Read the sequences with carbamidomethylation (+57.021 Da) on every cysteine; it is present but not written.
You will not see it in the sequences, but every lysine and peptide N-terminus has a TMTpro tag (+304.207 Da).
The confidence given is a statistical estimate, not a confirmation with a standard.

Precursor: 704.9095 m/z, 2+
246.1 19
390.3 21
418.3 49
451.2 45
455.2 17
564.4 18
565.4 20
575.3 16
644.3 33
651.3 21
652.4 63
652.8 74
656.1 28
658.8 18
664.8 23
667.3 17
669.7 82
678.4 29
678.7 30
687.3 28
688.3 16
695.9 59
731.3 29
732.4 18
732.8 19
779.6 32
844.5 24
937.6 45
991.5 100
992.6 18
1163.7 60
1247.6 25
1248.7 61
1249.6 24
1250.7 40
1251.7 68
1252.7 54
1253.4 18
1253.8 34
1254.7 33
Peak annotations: y2 246.1, y7 731.3, y8 844.5, y9 991.5, b1 418.3, b2 565.4, b3 678.7, b4 779.6, b6 937.6, b8 1163.7, y4-NH3 455.2, a1 390.3, p-H2O++ 695.9, y9 isotope 992.6
Likeliest peptide: IFLTASPEAR (high, 99%)
Mods: only the fixed ones | Theoretical neutral mass: 1407.8047 Da | Bonds covered: 6 of 9 | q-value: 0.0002 | Source protein: Cytidylate kinase (cmk, A0A291Q5A8) | Protein positions: 153-162 | Observed mass: 1407.804 Da | Order not shown by the fragments: A5-S6, P7-E8, A9-R10

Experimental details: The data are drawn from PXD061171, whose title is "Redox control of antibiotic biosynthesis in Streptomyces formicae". Sample origin: Streptomyces formicae. Recorded for this sample: material: whole-cell biomass; medium: SFM agar; time: 5 days growth. Digestion enzyme: trypsin. Fragment spectra were generated by CID and measured on Orbitrap Eclipse. Expect fragment mass errors of up to 0.5 m/z.